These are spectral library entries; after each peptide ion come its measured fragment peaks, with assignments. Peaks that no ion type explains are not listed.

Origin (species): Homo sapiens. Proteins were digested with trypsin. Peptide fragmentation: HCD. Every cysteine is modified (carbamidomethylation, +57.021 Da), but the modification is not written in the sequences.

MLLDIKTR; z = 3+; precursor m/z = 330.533
104.0534	49	imm(M)
112.0874	2	imm(R-NH3)
175.1193	27	y1
199.1809	36	int LL-CO
201.1236	26	int LD-CO
202.6344	2	y3 2+
217.1373	47	a2
227.1762	10	int LL
229.1191	9	int LD
245.1324	11	b2
250.1750	10	y4-H2O 2+
259.1416	3	y2-NH3
259.1769	49	y4 2+
276.1671	48	y2
316.6907	18	y5 2+
342.2029	13	int LLD
364.2285	2	y6-H2O 2+
373.2328	28	y6 2+
386.2542	1	y3-H2O
387.2358	5	y3-NH3
404.2620	75	y3
429.7753	10	y7 2+
500.3157	2	y4-NH3
517.3463	39	y4
614.3631	6	y5-H2O
615.3497	3	y5-NH3
632.3729	100	y5
745.4563	21	y6
P(correct): 0.99

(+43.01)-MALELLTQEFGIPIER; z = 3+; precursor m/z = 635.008
185.1283	4	int AL
215.1389	5	int LT
230.1132	7	int TQ
243.1336	13	int LE
246.0904	38	b2
257.6525	16	y4 2+
258.1091	4	int QE
304.1619	5	y2
314.1705	7	int ALE
331.1801	4	a3
356.2177	7	int LEL
359.1762	15	b3
417.2475	4	y3
427.2567	4	int ALEL
488.2169	26	b4
497.2717	6	y4-NH3
514.2983	100	y4
535.7852	5	y9-H2O 2+
601.3002	17	b5
627.3822	7	y5
684.4035	42	y6
714.3801	7	b6
815.4257	3	b7
831.4710	26	y7
960.5160	18	y8
1072.5372	3	b9
1088.5741	7	y9
1189.6196	9	y10
P(correct): 0.99

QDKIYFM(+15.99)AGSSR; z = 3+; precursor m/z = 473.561
101.0707	10	a1
120.0805	55	imm(F)
136.0756	27	imm(Y)
158.0927	5	y1-NH3
175.1189	9	y1
244.0935	5	b2
244.1314	6	int DK
245.1241	7	y2-NH3
349.1862	11	y3
354.1794	8	b3-H2O
372.1865	4	b3
388.1978	4	y4-H2O
406.2032	67	y4
460.2165	6	y5-NH3
467.2667	6	b4-H2O
468.2442	16	b4-NH3
477.2407	100	y5
560.2783	23	y6-CH4SO
588.2958	4	y10 2+
624.2776	23	y6
631.3075	23	b5-NH3
645.8217	5	y11 2+
771.3602	7	y7
778.3763	22	b6-NH3
934.4246	10	y8
P(correct): 0.99

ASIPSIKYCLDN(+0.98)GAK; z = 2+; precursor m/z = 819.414
129.1024	33	y1-H2O
130.0860	5	y1-NH3
147.1124	18	y1
167.0806	7	int PS-H2O
185.0919	14	int PS
244.1650	3	a3
254.1490	24	b3-H2O
275.1711	37	y3
280.1650	18	int SIP-H2O
298.1751	9	int SIP
390.1960	30	y4
426.2672	17	int PSIK
505.2251	7	y5
674.8360	5	y12-H2O 2+
675.3260	5	y12-NH3 2+
683.8370	100	y12 2+
740.3752	4	y13 2+
778.3378	15	y7
941.4049	42	y8
1069.4935	25	y9
1269.5942	7	y11
1366.6757	40	y12
P(correct): 0.99